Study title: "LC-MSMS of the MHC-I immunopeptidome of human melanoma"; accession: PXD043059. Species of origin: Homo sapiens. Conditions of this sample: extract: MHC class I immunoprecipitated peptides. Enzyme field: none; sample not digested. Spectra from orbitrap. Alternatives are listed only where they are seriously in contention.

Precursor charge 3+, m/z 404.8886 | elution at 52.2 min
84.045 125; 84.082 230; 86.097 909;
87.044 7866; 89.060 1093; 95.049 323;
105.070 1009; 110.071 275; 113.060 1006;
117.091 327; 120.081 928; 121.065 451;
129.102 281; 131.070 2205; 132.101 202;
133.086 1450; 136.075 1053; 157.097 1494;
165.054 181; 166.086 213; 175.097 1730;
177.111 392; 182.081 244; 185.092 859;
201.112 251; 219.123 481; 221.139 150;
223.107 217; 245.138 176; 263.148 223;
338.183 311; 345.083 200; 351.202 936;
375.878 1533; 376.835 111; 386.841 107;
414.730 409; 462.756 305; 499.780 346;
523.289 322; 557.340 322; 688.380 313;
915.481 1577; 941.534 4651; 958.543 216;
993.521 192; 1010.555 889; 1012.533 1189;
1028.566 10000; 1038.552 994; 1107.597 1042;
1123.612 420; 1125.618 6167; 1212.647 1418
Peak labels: immonium L/I (86.10), y1+ (132.10), a2+ (157.10), b2+ (185.09), y10+++ (375.88), y8-NH3++ (462.76), y5+ (557.34), y6+ (688.38), y8+ (941.53), y9-H2O+ (1010.56), y9+ (1028.57), y10+ (1125.62), precursor+ (1212.65)
Shortlist:
1. SPSPRMPRATL | almost certain
Mods: none; Error: -0.4 ppm; Share of listed intensity explained: 48%; Bond coverage: 6 of 10; Species: Homo sapiens; Order not fixed by the main ion series: P4-R5, P7-T10